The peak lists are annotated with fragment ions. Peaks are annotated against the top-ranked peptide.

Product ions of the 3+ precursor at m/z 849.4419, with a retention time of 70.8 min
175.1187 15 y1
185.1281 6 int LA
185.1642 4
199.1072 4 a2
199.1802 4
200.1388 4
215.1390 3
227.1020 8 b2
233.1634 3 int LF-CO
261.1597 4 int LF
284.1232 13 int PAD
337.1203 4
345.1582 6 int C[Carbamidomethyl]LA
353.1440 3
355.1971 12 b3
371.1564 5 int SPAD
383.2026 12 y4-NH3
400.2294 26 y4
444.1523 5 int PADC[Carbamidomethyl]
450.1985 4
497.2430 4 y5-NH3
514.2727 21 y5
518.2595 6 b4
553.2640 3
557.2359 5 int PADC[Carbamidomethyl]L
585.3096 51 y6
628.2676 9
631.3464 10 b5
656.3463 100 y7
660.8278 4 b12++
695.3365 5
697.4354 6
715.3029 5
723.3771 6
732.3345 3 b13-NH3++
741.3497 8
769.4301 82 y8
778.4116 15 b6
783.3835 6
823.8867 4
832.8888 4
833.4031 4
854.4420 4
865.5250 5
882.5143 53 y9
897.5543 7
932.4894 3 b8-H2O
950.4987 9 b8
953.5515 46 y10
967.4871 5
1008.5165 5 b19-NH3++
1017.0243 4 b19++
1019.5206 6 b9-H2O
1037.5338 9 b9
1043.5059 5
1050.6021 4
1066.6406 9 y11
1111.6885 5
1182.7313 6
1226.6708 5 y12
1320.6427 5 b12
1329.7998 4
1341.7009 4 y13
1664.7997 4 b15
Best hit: PEKYLFATSPADC[Carbamidomethyl]LALLAANPGAR, very strong, 99%
Elemental formula: C114H180N30O34S; Mass error: +1.6 ppm

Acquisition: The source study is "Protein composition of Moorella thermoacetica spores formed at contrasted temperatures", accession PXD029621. The biological material was derived from Moorella thermoacetica ATCC 39073. Conditions of this sample: strain: ATCC 39073; material: spores; treatment: sporulation at 55 °C; medium: meat liver agar; extract: total spore protein extract. Digestion of the proteins employed trypsin. Which instrument and fragmentation? Exactive Plus and HCD.